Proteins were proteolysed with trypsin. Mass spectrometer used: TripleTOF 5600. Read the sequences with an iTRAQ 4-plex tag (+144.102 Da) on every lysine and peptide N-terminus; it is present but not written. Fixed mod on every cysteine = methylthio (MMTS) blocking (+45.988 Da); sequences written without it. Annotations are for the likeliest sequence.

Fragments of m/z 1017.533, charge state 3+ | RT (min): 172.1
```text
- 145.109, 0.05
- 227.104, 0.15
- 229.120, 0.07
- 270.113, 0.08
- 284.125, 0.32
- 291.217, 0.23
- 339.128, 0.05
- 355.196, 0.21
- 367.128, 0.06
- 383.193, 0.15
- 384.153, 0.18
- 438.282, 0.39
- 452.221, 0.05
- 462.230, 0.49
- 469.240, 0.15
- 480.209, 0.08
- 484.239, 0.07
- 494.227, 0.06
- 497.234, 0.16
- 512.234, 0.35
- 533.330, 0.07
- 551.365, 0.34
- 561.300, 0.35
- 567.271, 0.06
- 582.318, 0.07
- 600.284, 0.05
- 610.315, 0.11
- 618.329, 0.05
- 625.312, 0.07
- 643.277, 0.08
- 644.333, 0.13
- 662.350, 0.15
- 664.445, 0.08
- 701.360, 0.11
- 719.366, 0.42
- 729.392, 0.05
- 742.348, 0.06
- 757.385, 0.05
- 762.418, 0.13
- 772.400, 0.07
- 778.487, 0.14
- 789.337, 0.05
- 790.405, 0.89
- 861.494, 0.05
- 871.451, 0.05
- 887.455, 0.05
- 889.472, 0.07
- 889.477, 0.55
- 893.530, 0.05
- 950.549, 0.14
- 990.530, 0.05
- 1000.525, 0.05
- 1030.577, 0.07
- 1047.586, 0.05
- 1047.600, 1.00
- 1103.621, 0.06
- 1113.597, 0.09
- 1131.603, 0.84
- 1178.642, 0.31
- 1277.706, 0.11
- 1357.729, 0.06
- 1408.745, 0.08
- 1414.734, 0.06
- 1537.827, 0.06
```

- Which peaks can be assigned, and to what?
  cleaved tag (145.11), PE internal (227.10), VE internal (229.12), PEG internal (284.13), y1 (291.22), PEGV internal (383.19), PGDN internal (384.15), y2 (438.28), b3 (462.23), PGDNI internal (497.23), PEGVE internal (512.23), y3 (551.37), b4 (561.30), PEGVEM internal (643.28), b5-H2O (644.33), b5 (662.35), y4 (664.45), b6-H2O (701.36), b6 (719.37), a7 (762.42), b7-H2O (772.40), y5 (778.49), b7 (790.41), b8-H2O (871.45), b8 (889.48), y6 (893.53), y7 (950.55), b9-H2O (1000.53), y8-NH3 (1030.58), y8 (1047.60), b10-H2O (1113.60), b10 (1131.60), y9 (1178.64), y10 (1277.71), y11 (1408.75), b13 (1414.73)

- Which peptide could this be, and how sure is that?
  TTDVTGAVELPEGVEMVMPGDNILFK - firm

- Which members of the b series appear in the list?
  b3, b4, b5, b6, b7, b8, b10 and b13.

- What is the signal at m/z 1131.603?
  The peak at m/z 1131.603 comes from b10, that is, the first 10 residues (TTDVTGAVEL), charge 1+.